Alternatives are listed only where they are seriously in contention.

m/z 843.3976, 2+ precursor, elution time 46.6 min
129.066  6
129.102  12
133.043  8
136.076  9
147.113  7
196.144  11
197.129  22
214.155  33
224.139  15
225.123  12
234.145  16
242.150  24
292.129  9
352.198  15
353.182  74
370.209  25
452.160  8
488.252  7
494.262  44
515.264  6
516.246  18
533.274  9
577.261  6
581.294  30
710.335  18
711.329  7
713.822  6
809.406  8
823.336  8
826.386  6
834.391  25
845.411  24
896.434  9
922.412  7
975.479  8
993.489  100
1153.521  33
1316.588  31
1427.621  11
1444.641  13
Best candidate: QLQYC[+57.0215]PSVESPYSK
Posterior probability: 99%
Modifications: carbamidomethylation on C5
Calculated mass: 1684.7767 Da
Precursor error: +2.4 ppm
Bonds covered: 11 of 13
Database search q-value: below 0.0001
Order not fixed by the main ion series: Q1-L2, P11-Y12
Interpreted peaks:
* 129.102 = y(1)-H2O+
* 133.043 = imm C(cam)
* 136.076 = imm Y
* 147.113 = y(1)+
* 214.155 = a(2)+
* 224.139 = b(2)-H2O+
* 225.123 = b(2)-NH3+
* 234.145 = y(2)+
* 242.150 = b(2)+
* 292.129 = int. QY
* 352.198 = b(3)-H2O+
* 353.182 = b(3)-NH3+
* 370.209 = b(3)+
* 452.160 = int. QYC[+57.0215]
* 494.262 = y(4)+
* 515.264 = b(4)-H2O+
* 516.246 = b(4)-NH3+
* 533.274 = b(4)+
* 577.261 = y(10)++
* 581.294 = y(5)+
* 710.335 = y(6)+
* 713.822 = y(12)-H2O++
* 809.406 = y(7)+
* 834.391 = p-H2O++
* 896.434 = y(8)+
* 975.479 = y(9)-H2O+
* 993.489 = y(9)+
* 1153.521 = y(10)+
* 1316.588 = y(11)+
* 1427.621 = y(12)-NH3+
* 1444.641 = y(12)+

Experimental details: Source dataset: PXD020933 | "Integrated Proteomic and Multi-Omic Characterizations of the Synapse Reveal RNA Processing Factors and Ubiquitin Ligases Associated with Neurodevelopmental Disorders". Organisms in this study: Homo sapiens and Mus musculus. Recorded for this sample: strain: hiPSC-derived induced neurons; material: induced neurons; time: 3 weeks; extract: postsynaptic density fraction. Proteins were cut into peptides with trypsin. The fragmentation method was HCD, and the measurements were made on Q Exactive.